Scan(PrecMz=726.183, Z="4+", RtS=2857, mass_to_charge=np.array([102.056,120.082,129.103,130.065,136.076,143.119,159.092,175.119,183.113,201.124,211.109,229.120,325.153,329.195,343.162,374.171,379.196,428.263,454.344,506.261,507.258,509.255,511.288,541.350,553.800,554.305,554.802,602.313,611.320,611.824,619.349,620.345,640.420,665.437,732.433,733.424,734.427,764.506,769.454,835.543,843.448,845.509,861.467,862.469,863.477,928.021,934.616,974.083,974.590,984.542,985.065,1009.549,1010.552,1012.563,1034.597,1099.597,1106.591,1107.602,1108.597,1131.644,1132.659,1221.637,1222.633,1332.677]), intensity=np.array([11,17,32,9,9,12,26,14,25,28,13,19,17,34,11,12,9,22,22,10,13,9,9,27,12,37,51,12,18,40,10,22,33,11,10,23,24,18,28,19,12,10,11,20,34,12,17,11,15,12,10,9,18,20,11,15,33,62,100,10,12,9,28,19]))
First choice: KVIIPGGVAVLSGKLQELSGWEVLVGPR [secure, 99%]
Theoretical neutral mass: 2900.6851 Da
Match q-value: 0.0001
Residues whose order the peaks leave open: K1-I4, P5-G7, S12-E17, G26-P27
Labelled peaks: y3 = 329.195; y6 = 640.420; y7 = 769.454; y5 = 541.350; Imm-W = 159.092; y4 = 428.263; b4 = 454.344; y9 = 1012.563; b9 = 835.543; b8 = 764.506; b10 = 934.616; y10 = 1099.597; b20(2+) iso1 = 974.590; y1 = 175.119; y17(2+) = 928.021; y18(2+) = 984.542; b7 = 665.437; Imm-E = 102.056; b20(2+) = 974.083; b22(2+) = 1131.644; b17(2+) = 845.509

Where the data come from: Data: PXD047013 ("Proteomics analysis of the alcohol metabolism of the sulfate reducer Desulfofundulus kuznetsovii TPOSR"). The sample derives from Desulfofundulus sp. TPOSR. Experimental condition: strain: TPOSR (DSM 110707); genome: GCF_011393055.1; material: cells; treatment: lactate (20 mM) as electron donor; time: mid-exponential phase. The proteins underwent trypsin digestion. Data were collected with HCD fragmentation on Orbitrap Exploris 480.